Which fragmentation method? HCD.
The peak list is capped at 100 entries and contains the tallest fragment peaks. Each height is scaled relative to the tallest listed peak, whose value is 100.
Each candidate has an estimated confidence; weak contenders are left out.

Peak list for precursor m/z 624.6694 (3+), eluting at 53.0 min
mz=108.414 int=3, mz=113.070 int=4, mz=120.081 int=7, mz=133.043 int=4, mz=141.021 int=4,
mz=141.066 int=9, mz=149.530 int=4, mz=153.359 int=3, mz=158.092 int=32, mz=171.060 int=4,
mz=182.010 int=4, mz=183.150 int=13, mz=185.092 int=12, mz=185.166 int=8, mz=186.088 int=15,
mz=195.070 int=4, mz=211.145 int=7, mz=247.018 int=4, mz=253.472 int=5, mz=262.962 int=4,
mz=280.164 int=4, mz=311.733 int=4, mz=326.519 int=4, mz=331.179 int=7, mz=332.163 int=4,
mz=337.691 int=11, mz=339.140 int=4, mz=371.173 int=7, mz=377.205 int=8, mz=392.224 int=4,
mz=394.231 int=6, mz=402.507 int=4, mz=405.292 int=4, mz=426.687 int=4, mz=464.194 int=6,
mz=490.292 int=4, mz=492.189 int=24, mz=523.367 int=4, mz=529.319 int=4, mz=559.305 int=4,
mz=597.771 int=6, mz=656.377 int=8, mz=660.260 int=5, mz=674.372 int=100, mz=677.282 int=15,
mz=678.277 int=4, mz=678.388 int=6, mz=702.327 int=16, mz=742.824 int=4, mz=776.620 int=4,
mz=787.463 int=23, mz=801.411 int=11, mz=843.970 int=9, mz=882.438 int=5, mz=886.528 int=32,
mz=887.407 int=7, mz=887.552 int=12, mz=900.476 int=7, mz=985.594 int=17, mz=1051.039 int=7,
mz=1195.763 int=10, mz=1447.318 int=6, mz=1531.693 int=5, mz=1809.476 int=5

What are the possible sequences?
* NAPSFC[+57.0215]PLVVLPSLTEK [confident]

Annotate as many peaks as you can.
674.37,y6
158.09,a2
886.53,y8
787.46,y7
985.59,y9
702.33,internal PSFC[+57.0215]PL
186.09,b2
677.28,b6
183.15,internal PL-CO
185.09,internal PS
337.69,y6^2
843.97,y15^2
377.21,y3
887.41,b8
120.08,immonium F
211.15,internal PL
394.23,y7^2
678.39,y12^2
490.29,y4
559.31,y5-H2O
133.04,immonium C(cam)
332.16,internal PSF

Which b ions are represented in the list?
b2, b6 and b8.